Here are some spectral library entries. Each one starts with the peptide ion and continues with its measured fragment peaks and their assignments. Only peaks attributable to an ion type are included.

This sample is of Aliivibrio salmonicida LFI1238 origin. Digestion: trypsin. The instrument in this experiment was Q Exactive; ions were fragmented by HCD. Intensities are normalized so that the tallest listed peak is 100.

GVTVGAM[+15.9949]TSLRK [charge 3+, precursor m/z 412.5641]
86.0969 60 immonium L/I
101.0713 15 internal-GA-CO
101.1077 2 immonium K
104.0532 4 immonium M
129.0659 4 internal-GA
129.1022 100 a2
130.0862 8 y1-NH3
147.1127 10 y1
157.0970 16 b2
173.1283 62 internal-VT-CO
183.1121 4 internal-VT-H2O
201.1230 12 internal-VT
240.1339 4 b3-H2O
258.1445 6 b3
367.2037 2 y6-H2O++
375.1697 2 internal-VGAM[+15.9949]
376.2109 2 y6++
408.2409 10 y8-CH4SO++
431.2341 2 y8-H2O++
440.2390 16 y8++
458.2726 2 internal-TSLR
503.3284 4 y4
540.2954 2 y10++
604.3762 9 y5
815.4726 5 y8-CH4SO
879.4655 6 y8
Chance of being right: 0.99

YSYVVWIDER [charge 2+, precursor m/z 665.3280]
102.0552 3 immonium E
112.0871 1 immonium R-NH3
136.0756 100 immonium Y
158.0923 2 y1-NH3
159.0914 4 immonium W
171.1490 2 internal-VV-CO
175.1188 14 y1
199.1438 2 internal-VV
201.1231 2 internal-ID-CO
223.1074 14 a2
229.1182 1 internal-ID
233.0918 5 b2-H2O
235.1437 12 internal-YV-CO
245.0764 1 internal-DE
251.1022 12 b2
263.1385 7 internal-YV
286.1538 4 y2-H2O
287.1355 2 y2-NH3
304.1610 35 y2
332.1601 3 internal-SYV-H2O
350.1705 5 internal-SYV
396.1548 16 b3-H2O
402.1611 2 y3-NH3
414.1652 6 b3
419.1880 4 y3
485.2383 3 a4
513.2341 2 b4
532.2721 6 y4
718.3505 20 y5
817.4188 21 y6
916.4877 7 y7
1079.5516 4 y8
1166.5841 2 y9
Chance of being right: 0.99

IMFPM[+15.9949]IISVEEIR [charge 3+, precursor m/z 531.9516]
120.0810 31 immonium F
158.0926 10 y1-NH3
159.1129 15 internal-SV-CO
173.1286 45 internal-IS-CO
175.1191 36 y1
187.1077 11 internal-SV
199.1808 15 internal-II-CO
201.1235 33 internal-IS
217.1371 29 a2
227.1754 14 internal-II
229.1182 5 internal-VE
245.0955 54 internal-PM[+15.9949]
245.1316 15 b2
271.1765 9 y2-NH3
288.2029 38 y2
314.2075 21 internal-IIS
358.1796 25 internal-PM[+15.9949]I
392.1632 5 internal-FPM[+15.9949]
392.2012 5 b3
417.2457 13 y3
445.1922 5 internal-SVEE
471.2643 11 y8-NH3++
505.2495 5 internal-FPM[+15.9949]I
546.2883 31 y4
601.8254 5 y10++
636.2887 18 b5
645.3577 16 y5
721.3770 5 a6
732.3887 100 y6
749.3735 12 b6
845.4739 19 y7
958.5577 8 y8
Chance of being right: 0.99

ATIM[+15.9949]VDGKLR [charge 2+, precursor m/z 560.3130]
84.0813 20 immonium K-NH3
86.0969 100 immonium L/I
112.0872 3 immonium R-NH3
145.0971 14 a2
155.0813 6 b2-H2O
158.0924 3 y1-NH3
173.0920 17 b2
175.1189 23 y1
186.1235 3 internal-GK
187.1439 10 internal-TI-CO
197.1284 8 internal-TI-H2O
215.1387 4 internal-TI
261.1262 8 internal-IM[+15.9949]
268.1653 17 b3-H2O
286.1763 5 b3
288.2029 5 y2
385.7289 9 y7-CH4SO++
415.2017 4 b4-H2O
417.7282 15 y7++
433.2101 5 b4
442.2709 9 y8-CH4SO++
473.3192 21 y4
474.2712 14 y8++
492.7959 3 y9-CH4SO++
524.7940 5 y9++
528.3137 11 parent-CH4SO++
588.3459 23 y5
687.4139 23 y6
770.4507 16 y7-CH4SO
834.4495 12 y7
883.5320 5 y8-CH4SO
Chance of being right: 0.99